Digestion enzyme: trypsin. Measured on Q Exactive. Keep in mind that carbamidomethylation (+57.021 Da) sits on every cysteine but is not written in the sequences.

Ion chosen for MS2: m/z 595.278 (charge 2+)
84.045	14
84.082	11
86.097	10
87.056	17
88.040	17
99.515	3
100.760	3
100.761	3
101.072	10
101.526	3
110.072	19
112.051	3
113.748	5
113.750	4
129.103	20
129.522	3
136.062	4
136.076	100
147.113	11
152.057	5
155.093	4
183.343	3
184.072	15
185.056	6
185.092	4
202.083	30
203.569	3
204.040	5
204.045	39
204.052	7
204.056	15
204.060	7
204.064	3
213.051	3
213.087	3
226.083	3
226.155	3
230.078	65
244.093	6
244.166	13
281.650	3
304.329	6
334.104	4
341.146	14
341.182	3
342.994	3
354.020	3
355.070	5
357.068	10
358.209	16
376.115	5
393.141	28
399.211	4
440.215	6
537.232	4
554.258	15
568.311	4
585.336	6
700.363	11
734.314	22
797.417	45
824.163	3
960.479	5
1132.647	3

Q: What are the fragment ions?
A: 147.113 [y1 +K] | 244.166 [y2 +P] | 358.209 [y3 +N] | 585.336 [y5 +QV] | 700.363 [y6 +D] | 797.417 [y7 +P] | 399.211 [y7++] | 960.479 [y8 +Y] | 230.078 [b2 +ND] | 393.141 [b3 +Y] | 129.103 [y1-H2O] | 226.155 [y2-H2O] | 341.182 [y3-NH3] | 568.311 [y5-NH3] | 213.051 [b2-NH3] | 376.115 [b3-NH3] | 87.056 [a1] | 202.083 [a2] | 185.092 [int. PD-CO] | 213.087 [int. PD] | 244.093 [int. DQ] | 341.146 [int. PDQ] | 440.215 [int. PDQV] | 554.258 [int. PDQVN] | 84.045 [Imm-Q-NH3] | 84.082 [Imm-K-NH3] | 88.040 [Imm-D] | 101.072 [Imm-Q] | 136.076 [Imm-Y]

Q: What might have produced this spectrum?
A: NDYPDQVNPK
Match confidence: very strong, 99%

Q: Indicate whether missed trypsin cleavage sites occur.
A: Zero.

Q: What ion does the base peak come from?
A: m/z 136.076 is assigned as Imm-Y, that is, the immonium ion of tyrosine.

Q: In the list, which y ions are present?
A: y1, y2, y3, y5, y6, y7 and y8.

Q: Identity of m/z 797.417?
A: The ion y7 accounts for m/z 797.417: the last 7 residues (PDQVNPK), charge 1+.